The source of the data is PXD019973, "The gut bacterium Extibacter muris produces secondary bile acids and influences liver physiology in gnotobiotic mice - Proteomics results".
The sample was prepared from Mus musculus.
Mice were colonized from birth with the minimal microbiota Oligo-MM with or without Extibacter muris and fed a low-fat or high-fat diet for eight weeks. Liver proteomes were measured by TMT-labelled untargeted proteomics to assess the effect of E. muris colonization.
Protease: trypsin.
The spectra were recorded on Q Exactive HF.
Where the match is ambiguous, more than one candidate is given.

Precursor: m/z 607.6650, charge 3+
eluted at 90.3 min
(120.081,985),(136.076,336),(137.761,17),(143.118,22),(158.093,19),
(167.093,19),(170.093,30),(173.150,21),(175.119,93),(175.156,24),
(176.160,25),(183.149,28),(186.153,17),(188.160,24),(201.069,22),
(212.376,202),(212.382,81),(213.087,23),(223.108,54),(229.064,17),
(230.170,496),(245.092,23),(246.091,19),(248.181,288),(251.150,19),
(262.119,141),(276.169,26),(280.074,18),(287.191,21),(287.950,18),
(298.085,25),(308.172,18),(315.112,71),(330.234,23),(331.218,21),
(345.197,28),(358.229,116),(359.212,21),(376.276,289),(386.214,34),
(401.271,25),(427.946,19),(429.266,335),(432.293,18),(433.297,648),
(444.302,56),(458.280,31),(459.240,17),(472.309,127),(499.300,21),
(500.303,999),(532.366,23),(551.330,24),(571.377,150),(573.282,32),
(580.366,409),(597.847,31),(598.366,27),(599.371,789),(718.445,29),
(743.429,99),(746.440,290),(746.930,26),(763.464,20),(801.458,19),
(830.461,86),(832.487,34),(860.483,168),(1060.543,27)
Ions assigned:
376.276,y1 +K(tmt)
433.297,y2 +G
580.366,y3 +F
743.429,y4 +Y
830.461,y5 +S
287.191,b1 +(tmt)-G
358.229,b2 +A
429.266,b3 +A
500.303,b4 +A
599.371,b5 +V
746.440,b6 +F
860.483,b7 +N
1060.543,b9-18
330.234,a2
401.271,a3
472.309,a4
571.377,a5
718.445,a6
832.487,a7
246.091,internal-NM
262.119,internal-FN
120.081,F immonium
136.076,Y immonium
230.170,intact tag
Top candidate: (tmt)-GAAAVFNMSYFGK(tmt) (very high, 99%)
Elemental formula: C79[13C]8H131N17[15N]2O21S | Theoretical neutral mass: 1819.9697 Da | Intensity explained: 80% | Neutral mass: 1819.973 Da | Residues the ladder does not order: none